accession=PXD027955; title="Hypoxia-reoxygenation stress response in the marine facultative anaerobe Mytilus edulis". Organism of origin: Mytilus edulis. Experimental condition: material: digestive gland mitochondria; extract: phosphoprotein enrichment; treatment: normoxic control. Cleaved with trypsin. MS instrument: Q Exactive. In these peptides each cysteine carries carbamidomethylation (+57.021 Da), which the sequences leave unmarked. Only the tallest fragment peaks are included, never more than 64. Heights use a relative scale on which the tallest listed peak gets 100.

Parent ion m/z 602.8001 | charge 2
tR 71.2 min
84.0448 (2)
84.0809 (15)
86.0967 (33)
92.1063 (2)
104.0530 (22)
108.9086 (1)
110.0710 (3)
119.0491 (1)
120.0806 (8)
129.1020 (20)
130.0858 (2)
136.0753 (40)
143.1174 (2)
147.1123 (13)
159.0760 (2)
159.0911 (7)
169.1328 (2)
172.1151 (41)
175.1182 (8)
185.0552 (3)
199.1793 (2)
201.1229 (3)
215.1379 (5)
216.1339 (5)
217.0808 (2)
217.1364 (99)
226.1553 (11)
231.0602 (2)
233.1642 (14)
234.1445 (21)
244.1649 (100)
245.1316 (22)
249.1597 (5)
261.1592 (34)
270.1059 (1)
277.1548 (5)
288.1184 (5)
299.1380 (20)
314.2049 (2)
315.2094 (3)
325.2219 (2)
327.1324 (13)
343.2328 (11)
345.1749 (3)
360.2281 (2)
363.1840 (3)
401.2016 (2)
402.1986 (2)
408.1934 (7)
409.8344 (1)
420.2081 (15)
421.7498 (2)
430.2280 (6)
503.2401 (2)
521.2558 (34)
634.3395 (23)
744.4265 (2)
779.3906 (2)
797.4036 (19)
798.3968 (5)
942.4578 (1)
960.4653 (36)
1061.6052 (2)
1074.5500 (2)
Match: MIYYITGESK (near certain)
PTMs: none | Error: +0.9 ppm | Matched intensity: 64% | Cleavages seen: 8 of 9 | Source protein: HSP90A (MEDL_57432, A0A8S3UNI6) | Residues: 739-748 | Organism: Mytilus edulis | Measured neutral mass: 1203.586 Da | Stretches of unproven order: M1-I2
Fragment ions: 84.04 is imm(E-H2O) | 84.08 is imm(K-NH3) | 86.10 is imm(L/I) | 104.05 is imm(M) | 129.10 is y1-H2O | 130.09 is y1-NH3 | 136.08 is imm(Y) | 147.11 is y1 | 159.08 is int. TG | 215.14 is int. IT | 216.13 is y2-H2O | 217.08 is int. ES | 217.14 is a2 | 234.14 is y2 | 245.13 is b2 | 249.16 is int. IY-CO | 270.11 is int. TGE-H2O | 277.15 is int. IY | 288.12 is int. TGE | 299.14 is int. YY-CO | 327.13 is int. YY | 345.17 is y3-H2O | 363.18 is y3 | 401.20 is int. ITGE | 402.20 is y4-H2O | 408.19 is b3 | 420.21 is y4 | 503.24 is y5-H2O | 521.26 is y5 | 634.34 is y6 | 779.39 is y7-H2O | 797.40 is y7 | 942.46 is y8-H2O | 960.47 is y8